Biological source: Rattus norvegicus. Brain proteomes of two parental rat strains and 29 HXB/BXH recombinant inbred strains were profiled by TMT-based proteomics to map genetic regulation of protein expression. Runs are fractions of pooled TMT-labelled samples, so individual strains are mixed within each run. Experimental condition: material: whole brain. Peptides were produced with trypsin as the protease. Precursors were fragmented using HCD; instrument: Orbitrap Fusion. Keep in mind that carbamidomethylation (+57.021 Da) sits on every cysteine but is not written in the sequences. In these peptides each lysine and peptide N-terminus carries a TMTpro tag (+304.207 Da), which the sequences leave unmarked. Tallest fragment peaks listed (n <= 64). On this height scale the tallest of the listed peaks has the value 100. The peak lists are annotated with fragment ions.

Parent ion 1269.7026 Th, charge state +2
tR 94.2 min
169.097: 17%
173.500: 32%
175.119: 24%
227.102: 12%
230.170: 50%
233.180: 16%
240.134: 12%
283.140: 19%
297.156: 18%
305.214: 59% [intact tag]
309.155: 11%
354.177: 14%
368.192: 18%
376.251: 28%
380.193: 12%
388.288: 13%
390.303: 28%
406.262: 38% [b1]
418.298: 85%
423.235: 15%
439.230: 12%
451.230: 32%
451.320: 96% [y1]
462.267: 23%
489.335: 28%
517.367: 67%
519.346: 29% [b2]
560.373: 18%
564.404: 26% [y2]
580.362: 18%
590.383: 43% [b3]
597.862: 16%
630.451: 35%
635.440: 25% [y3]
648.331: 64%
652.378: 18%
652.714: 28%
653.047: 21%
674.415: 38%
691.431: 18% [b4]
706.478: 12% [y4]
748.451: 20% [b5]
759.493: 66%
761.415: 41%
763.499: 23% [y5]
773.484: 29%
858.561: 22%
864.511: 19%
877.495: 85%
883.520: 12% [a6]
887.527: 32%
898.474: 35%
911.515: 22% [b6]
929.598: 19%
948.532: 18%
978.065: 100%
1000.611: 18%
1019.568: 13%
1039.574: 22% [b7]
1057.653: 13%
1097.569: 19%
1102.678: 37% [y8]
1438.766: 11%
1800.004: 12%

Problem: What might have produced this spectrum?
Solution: TLATGYQYSFPELGAALK [high]

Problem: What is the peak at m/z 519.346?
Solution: Ion b2 is the peak at m/z 519.346: the first 2 residues (TL), charge 1+.

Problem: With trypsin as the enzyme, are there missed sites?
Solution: Zero.

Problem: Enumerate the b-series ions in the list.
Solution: b1, b2, b3, b4, b5, b6 and b7.

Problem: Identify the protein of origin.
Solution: Short chain dehydrogenase/reductase family 39U, member 1 (Sdr39u1, A0A8I6AMY4), residues 306 to 323; it is shared, with other genes numbering 1.